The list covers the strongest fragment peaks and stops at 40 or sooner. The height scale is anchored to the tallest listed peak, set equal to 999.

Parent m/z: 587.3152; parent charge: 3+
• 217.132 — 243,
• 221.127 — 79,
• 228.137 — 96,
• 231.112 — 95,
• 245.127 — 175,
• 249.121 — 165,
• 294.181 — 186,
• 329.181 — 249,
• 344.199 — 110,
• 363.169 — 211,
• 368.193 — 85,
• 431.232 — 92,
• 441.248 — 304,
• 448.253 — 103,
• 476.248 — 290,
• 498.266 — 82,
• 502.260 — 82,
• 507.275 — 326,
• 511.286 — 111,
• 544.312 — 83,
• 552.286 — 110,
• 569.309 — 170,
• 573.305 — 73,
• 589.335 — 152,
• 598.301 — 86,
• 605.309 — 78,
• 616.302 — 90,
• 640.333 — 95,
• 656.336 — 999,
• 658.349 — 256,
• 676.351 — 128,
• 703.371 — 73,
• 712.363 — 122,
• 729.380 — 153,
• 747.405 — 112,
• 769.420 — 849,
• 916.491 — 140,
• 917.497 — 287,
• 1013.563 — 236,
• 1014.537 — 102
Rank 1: FTLNLSAPFISQFFK
Confidence: confident, 99%
Calculated monoisotopic mass: 1758.9345 Da
Precursor error: -6.1 ppm
Matched intensity: 78%
Bonds covered: 10 of 14
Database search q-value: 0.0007
Protein: Adenosine kinase (Adk, Q64640)
Location: 209-223
Taxon: Rattus norvegicus
Peptide ends: one end was not made by the enzyme
Order not fixed by the main ion series: F1-T2, L3-N4, S6-A7, F14-K15
Peak identities: 217.132 [PF-28 internal] | 221.127 [y3^2+] | 231.112 [b2-18] | 245.127 [PF internal] | 249.121 [b2] | 294.181 [y2] | 329.181 [TLN internal] | 344.199 [b3-18] | 363.169 [SQF internal] | 441.248 [y3] | 448.253 [a4] | 476.248 [b4] | 498.266 [y8-18^2+] | 507.275 [y8^2+] | 552.286 [y4-17] | 569.309 [y4] | 573.305 [PFISQ internal] | 589.335 [b5] | 656.336 [y5] | 658.349 [b6-18] | 729.380 [b7-18] | 747.405 [b7] | 769.420 [y6] | 916.491 [y7] | 1013.563 [y8]

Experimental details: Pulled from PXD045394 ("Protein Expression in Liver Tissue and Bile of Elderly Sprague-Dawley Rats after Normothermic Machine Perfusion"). Source species: Rattus norvegicus. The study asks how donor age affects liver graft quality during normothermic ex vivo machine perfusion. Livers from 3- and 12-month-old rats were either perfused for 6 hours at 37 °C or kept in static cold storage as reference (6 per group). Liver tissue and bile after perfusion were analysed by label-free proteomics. Liver tissue homogenized and lyophilized; bile after 6 h perfusion; FASP digestion and desalting; nanoHPLC (UltiMate 3000) coupled to ESI-QTOF Impact II; ProteinScape label-free quantification, emPAI for bile. The sample: strain: Sprague-Dawley; material: liver tissue. Proteolysis was carried out with trypsin. Mass spectrometer: impact II.